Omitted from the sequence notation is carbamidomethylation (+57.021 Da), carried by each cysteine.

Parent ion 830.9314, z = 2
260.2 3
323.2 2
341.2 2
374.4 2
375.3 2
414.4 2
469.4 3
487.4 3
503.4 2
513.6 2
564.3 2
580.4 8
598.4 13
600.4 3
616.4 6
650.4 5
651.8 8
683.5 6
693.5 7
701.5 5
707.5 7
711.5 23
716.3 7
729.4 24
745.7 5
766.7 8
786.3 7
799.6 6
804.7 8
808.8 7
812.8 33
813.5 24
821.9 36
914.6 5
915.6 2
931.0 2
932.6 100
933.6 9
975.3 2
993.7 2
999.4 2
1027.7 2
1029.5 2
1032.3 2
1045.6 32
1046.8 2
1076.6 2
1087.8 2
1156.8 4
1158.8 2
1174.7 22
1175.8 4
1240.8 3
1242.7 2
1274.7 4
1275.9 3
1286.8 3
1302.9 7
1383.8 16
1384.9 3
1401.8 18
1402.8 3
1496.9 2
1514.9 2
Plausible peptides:
1. ETQKELPGQFQDLK: firm, 99%
Formula: C73H117N19O25
Precursor mass error: +0.9 ppm
Explained intensity: 67%
Bonds covered: 9 of 13
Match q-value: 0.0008
Interpreted peaks:
- 260.2: y2
- 375.3: y3
- 503.4: y4
- 650.4: y5
- 932.6: y8
- 1045.6: y9
- 1174.7: y10
- 1302.9: y11
- 766.7: y13^2+
- 487.4: b4
- 616.4: b5
- 729.4: b6
- 1286.8: b11
- 1401.8: b12
- 914.6: y8-18
- 1156.8: y10-18
- 341.2: b3-18
- 469.4: b4-18
- 598.4: b5-18
- 711.5: b6-18
- 1383.8: b12-18
- 1496.9: b13-18
- 701.5: a6
- 821.9: p-18^2+
- 933.6: y8 13C
- 1046.8: y9 13C
- 1175.8: y10 13C
- 1384.9: b12-18 13C
- 1402.8: b12 13C

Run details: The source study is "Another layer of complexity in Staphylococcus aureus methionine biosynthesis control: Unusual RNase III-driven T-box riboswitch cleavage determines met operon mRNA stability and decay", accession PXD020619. The sample was prepared from Staphylococcus aureus subsp. aureus str. Newman. Recorded for this sample: strain: Newman; material: cells; medium: chemically defined medium without methionine; treatment: methionine addition after methionine deprivation; dose: 10 mM methionine. Protein cleavage by trypsin. Fragment tolerance: 0.5 m/z.